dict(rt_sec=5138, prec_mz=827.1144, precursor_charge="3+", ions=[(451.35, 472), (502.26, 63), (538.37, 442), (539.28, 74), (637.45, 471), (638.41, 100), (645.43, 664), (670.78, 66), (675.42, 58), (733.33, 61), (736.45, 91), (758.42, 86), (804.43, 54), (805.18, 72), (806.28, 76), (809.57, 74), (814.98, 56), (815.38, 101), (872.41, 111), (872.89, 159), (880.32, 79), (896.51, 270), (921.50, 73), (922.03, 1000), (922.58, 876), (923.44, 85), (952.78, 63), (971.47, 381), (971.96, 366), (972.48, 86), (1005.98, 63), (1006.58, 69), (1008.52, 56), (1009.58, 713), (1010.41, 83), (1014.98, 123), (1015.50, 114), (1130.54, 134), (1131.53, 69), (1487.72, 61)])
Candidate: [TMTpro]-LC[Carbamidomethyl]QTC[Carbamidomethyl]YPLFQQVVSK[TMTpro]
Certainty: high, 90%
Modifications: a TMTpro tag on the N-terminus, carbamidomethylation on C2, carbamidomethylation on C5 and a TMTpro tag on K15
Molecular formula: C99[13C]14H181N23[15N]4O30S2
Monoisotopic mass: 2478.3260 Da
Mass error: -1.9 ppm
Cleavages seen: 7 of 14
Protein's organism: Homo sapiens
Neutral mass: 2478.321 Da
Annotated peaks: y1 (451.35) | y2 (538.37) | y2 M+1 (539.28) | y3 (637.45) | y3 M+1 (638.41) | b8(2+) (670.78) | y9(2+) (675.42) | y4 (736.45) | b11(2+) (872.89) | b12(2+) (922.03) | b13(2+) (971.47) | b14-18(2+) (1005.98) | b14(2+) (1014.98) | b6 (1130.54) | b6 M+1 (1131.53) | b9 (1487.72)

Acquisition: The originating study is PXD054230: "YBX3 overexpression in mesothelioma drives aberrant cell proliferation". Species of origin: Homo sapiens. Experimental condition: material: cultured cells; mixed conditions: mesothelioma patient-derived cell lines 7T, 8T, 13T and healthy primary control cells. Protein cleavage by trypsin. MS instrument: Orbitrap Fusion Lumos | fragmentation: CID. Fragments were measured at unit resolution, so match them within 0.5 m/z.